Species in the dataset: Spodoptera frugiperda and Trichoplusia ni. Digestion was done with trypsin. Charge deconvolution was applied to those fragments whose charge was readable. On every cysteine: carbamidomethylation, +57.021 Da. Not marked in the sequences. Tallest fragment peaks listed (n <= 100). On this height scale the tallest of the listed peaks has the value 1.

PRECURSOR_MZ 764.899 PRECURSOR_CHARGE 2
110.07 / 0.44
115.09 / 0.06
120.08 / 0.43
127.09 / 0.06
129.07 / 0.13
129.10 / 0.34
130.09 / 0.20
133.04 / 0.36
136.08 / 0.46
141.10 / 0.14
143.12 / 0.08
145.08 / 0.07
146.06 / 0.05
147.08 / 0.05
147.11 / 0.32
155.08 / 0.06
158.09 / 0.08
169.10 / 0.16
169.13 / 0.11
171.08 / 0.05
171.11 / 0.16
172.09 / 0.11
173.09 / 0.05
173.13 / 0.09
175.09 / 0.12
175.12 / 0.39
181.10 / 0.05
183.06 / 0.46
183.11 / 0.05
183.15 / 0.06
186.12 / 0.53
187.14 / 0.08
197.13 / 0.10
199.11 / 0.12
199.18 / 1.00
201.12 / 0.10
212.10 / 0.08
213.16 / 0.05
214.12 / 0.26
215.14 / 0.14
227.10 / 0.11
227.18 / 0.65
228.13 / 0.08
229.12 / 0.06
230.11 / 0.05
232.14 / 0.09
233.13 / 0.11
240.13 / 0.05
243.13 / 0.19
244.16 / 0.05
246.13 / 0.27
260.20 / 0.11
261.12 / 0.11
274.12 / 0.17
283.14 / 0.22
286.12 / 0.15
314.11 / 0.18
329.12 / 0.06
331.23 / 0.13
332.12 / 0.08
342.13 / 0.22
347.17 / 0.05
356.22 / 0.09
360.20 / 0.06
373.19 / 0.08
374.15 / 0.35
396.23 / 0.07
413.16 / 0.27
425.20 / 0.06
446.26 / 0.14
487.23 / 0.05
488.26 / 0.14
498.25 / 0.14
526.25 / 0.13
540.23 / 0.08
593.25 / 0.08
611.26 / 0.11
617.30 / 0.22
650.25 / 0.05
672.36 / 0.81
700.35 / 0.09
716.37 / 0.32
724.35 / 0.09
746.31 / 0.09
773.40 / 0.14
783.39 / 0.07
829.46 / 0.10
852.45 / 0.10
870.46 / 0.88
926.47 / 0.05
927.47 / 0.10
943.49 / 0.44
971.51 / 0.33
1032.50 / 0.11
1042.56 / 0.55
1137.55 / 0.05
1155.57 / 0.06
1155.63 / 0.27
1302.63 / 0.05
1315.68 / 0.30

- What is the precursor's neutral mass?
  1527.783 Da, which is the difference m/z − 1.00728 multiplied by 2.

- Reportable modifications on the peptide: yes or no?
  Negative.

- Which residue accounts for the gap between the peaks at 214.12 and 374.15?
  Subtraction gives 160.03, which matches the residue mass of cysteine (C) with carbamidomethylation (160.03).

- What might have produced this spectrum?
  NVCIVNLVEQQGR (confidence 99%)

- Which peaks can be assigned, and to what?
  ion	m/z
y1	175.12
y2	232.14
y3	360.20
y4	488.26
y5	617.30
y6	716.37
y7	829.46
y8	943.49
y9	1042.56
y11	1315.68
b2	214.12
b3	374.15
b4	487.23
b6	700.35
y1-NH3	158.09
y8-NH3	926.47
a2	186.12
internal VCI	373.19
immonium C(cam)	133.04

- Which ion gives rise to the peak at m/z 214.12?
  Peak m/z 214.12 -> b2: the first 2 residues (NV), charge 1+.

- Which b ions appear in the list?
  b2, b3, b4 and b6.

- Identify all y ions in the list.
  y1, y2, y3, y4, y5, y6, y7, y8, y9 and y11.

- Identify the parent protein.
  Phosphatidylinositide phosphatase SAC2 isoform X1 (LOC118270266, A0A9R0DV96, Spodoptera frugiperda), residues 423 to 435 (not unique: other genes encoding it, 1).